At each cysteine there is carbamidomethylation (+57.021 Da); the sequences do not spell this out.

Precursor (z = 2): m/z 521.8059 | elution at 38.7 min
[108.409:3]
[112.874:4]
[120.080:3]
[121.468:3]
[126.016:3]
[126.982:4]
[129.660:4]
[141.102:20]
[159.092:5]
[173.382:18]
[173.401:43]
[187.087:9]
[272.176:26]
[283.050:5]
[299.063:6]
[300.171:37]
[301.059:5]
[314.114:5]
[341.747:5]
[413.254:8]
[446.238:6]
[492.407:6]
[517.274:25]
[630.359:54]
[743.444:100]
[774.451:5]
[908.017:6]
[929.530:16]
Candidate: IWLLAEAAR
Reliability: 99%
PTMs: none | Formula: C49H79N13O12 | Calculated monoisotopic mass: 1041.5971 Da | Precursor error: +0.1 ppm | Intensity explained: 64% | Backbone bonds with an ion: 5 of 8 | From protein: Glycolate oxidase iron-sulfur subunit (glpC4, A0A0D8FRY6) | Residues: 49-57 | Order taken from the database: E6-R9
What each peak is: 159.092 W immonium, 272.176 a2, 300.171 b2, 413.254 b3, 446.238 y4, 517.274 y5, 630.359 y6, 743.444 y7, 929.530 y8

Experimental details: Organism: Ferrimicrobium acidiphilum DSM 19497. Experimental condition: run type: fraction series; strain: DSM 19497; material: cells; fraction: basic reverse phase fraction 04. Proteins were subjected to digestion with trypsin. Recorded with HCD fragmentation (instrument: Orbitrap Fusion).